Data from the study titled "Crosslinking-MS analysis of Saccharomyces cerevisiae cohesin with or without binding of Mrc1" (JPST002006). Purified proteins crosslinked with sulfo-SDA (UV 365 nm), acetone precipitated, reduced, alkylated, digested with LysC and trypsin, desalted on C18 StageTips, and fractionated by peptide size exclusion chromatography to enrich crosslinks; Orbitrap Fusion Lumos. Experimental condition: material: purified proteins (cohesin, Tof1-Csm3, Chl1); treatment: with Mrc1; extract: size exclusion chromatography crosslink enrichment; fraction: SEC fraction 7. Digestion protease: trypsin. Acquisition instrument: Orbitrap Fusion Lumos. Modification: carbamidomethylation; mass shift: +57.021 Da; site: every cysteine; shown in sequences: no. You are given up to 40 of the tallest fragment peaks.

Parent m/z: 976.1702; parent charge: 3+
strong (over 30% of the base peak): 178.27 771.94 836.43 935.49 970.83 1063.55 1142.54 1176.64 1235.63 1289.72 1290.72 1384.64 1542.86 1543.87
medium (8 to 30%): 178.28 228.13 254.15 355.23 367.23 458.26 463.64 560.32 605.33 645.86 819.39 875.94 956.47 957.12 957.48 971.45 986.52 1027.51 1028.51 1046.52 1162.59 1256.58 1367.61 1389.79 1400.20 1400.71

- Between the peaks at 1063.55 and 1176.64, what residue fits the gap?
  The gap amounts to 113.09; the matching residue is leucine or isoleucine (L/I) at residue mass 113.08.

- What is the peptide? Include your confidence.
  KSEIFSTYADNQPGVLIQVFEGERAK
Certainty: confident

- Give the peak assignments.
  228.13	internal QV
254.15	internal PGV
355.23	internal LIQ
367.23	internal PGVL
458.26	b4
560.32	y5
605.33	b5
771.94	y14(2+)
819.39	b15(2+)
836.43	y7
875.94	b16(2+)
935.49	y8
956.47	b8
1027.51	b9
1046.52	y9-NH3
1063.55	y9
1142.54	b10
1176.64	y10
1256.58	b11
1289.72	y11
1290.72	y11 13C
1367.61	b12-NH3
1384.64	b12
1542.86	y14
1543.87	y14 13C

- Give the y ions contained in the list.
  y5, y7, y8, y9, y10, y11 and y14.

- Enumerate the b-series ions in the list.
  b4, b5, b8, b9, b10, b11, b12, b15 and b16.

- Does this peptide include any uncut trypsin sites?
  No cut occurred after K1 and R24, so the count is 2.